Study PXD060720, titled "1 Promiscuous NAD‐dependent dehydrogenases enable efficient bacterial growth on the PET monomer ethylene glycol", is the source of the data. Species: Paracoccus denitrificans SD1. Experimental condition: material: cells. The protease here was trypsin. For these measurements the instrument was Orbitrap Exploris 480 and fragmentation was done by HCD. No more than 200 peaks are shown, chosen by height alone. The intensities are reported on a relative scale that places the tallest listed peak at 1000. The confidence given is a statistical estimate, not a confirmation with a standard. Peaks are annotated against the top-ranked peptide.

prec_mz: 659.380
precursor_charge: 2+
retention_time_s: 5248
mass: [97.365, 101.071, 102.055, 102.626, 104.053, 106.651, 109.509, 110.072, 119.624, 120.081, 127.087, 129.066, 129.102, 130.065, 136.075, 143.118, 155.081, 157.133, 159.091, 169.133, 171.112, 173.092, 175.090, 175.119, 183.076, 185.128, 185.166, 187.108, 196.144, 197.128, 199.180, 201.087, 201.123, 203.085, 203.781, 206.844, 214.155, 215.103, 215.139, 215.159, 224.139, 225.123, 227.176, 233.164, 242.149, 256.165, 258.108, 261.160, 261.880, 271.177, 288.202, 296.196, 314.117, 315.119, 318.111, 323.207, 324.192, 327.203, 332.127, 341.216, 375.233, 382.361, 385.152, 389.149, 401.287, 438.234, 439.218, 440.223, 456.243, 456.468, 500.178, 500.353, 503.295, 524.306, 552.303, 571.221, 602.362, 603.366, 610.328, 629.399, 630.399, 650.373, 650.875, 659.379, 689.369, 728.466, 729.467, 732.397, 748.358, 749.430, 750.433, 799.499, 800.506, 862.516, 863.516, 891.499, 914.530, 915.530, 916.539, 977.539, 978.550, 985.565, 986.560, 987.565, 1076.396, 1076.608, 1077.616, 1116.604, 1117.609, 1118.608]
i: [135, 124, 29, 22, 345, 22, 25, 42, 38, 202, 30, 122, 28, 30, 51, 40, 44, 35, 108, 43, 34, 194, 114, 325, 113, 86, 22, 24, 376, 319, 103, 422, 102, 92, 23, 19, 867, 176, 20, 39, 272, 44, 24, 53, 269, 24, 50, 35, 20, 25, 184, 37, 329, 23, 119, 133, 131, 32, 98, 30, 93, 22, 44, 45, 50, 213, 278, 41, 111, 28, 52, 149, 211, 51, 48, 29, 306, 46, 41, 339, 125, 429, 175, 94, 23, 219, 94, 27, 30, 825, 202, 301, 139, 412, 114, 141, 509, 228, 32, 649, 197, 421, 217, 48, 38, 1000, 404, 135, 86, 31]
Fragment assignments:
175.119 y1 +R
288.202 y2 +L
375.233 y3 +S
503.295 y4 +Q
602.362 y5 +V
749.430 y6 +F
862.516 y7 +I
977.539 y8 +D
1076.608 y9 +V
242.149 b2 +QI
341.216 b3 +V
456.243 b4 +D
271.177 y2-NH3
732.397 y6-NH3
224.139 b2-H2O
225.123 b2-NH3
323.207 b3-H2O
324.192 b3-NH3
438.234 b4-H2O
439.218 b4-NH3
552.303 b5-NH3
101.071 a1
214.155 a2
650.373 precursor-H2O++
659.379 precursor++
187.108 internal VD-CO
201.123 internal SL
215.103 internal VD
233.164 internal IF-CO
261.160 internal IF
120.081 imm(F)
215.159 a2 iso1
440.223 b4-NH3 iso1
603.366 y5 iso1
650.875 precursor-H2O++ iso1
750.433 y6 iso1
863.516 y7 iso1
978.550 y8 iso1
1077.616 y9 iso1
First choice: QIVDIFVQSLR
Assignment confidence: 99%
Modified residues: none
Molecular formula: C60H100N16O17
Calculated mass: 1316.7452 Da
Intensity explained: 54%
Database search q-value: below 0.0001
Organism: Paracoccus denitrificans
Measured neutral mass: 1316.745 Da